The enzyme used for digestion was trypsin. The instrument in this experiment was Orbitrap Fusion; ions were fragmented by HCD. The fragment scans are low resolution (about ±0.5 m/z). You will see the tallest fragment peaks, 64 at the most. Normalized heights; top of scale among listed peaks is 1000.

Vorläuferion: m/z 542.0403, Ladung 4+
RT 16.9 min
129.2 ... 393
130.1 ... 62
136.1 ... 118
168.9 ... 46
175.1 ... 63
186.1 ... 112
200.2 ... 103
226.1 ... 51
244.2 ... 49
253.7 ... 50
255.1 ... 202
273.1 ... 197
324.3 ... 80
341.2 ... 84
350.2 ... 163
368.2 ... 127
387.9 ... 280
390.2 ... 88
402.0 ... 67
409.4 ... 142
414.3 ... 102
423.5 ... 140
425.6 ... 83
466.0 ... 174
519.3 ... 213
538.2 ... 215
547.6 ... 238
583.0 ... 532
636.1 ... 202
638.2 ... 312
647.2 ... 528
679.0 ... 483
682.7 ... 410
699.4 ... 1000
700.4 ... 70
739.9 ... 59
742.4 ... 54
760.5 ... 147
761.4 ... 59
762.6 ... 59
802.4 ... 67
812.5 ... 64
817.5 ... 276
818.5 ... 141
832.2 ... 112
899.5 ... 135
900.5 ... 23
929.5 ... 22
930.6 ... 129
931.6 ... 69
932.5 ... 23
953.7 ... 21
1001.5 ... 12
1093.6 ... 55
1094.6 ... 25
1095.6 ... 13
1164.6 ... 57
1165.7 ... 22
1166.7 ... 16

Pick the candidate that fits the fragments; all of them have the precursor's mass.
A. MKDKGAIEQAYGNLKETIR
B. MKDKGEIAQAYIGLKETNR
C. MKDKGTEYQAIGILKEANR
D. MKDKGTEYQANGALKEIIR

Result: B, MKDKGEIAQAYIGLKETNR.

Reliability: 99%
Peaks accounted for: [(136.1, "imm(Y)"), (175.1, "y1"), (324.3, "y5++"), (390.2, "y3"), (409.4, "y7++"), (466.0, "y8++"), (519.3, "y4"), (547.6, "y9++"), (583.0, "y10++"), (636.1, "y17+++"), (647.2, "y11++"), (679.0, "y18+++"), (682.7, "y12++"), (742.4, "y6-H2O"), (760.5, "y6"), (761.4, "y6 iso1"), (802.4, "b7"), (817.5, "y7"), (818.5, "y7 iso1"), (832.2, "y15++"), (930.6, "y8"), (931.6, "y8 iso1"), (953.7, "y17++"), (1001.5, "b9"), (1093.6, "y9"), (1094.6, "y9 iso1"), (1164.6, "y10"), (1165.7, "y10 iso1")]